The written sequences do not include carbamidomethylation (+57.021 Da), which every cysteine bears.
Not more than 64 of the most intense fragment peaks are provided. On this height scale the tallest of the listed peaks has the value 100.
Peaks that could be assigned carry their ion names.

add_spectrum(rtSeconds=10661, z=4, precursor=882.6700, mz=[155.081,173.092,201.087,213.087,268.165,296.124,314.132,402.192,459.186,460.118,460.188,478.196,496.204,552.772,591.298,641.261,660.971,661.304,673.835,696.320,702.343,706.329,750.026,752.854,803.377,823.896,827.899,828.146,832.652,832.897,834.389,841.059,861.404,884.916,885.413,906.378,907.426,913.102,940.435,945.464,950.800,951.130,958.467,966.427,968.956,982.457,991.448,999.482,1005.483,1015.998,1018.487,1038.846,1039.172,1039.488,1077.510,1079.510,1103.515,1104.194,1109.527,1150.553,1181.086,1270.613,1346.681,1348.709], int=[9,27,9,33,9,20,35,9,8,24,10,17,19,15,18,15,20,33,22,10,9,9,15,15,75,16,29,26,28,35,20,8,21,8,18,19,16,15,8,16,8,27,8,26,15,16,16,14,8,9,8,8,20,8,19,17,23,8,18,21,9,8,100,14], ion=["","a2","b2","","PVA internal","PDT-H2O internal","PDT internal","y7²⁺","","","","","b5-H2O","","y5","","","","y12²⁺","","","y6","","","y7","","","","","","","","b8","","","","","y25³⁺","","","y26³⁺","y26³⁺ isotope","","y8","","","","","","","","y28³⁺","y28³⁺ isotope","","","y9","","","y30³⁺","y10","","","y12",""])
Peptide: EAPDTYLAQGPDRTPDTNHTPVALYPDSDLEK selected as M+1
Certainty: 0.70
Other candidates: EAPDTYLAQGPDRTPDTN[+0.9840]HTPVALYPDSDLEK [0.10]; EAPDTYLAQ[+0.9840]GPDRTPDTNHTPVALYPDSDLEK [0.05]
Taxon: Homo sapiens
Observed mass: 3526.651 Da (M+1 peak)

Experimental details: Species of origin: Homo sapiens. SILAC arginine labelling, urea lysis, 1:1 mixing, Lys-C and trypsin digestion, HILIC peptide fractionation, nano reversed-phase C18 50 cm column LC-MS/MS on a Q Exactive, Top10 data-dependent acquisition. Sample conditions: strain: U2OS; material: whole cell lysate; method: SILAC (light vs heavy arginine), Q Exactive Top10 DDA. enzyme=trypsin. The data were collected using HCD fragmentation.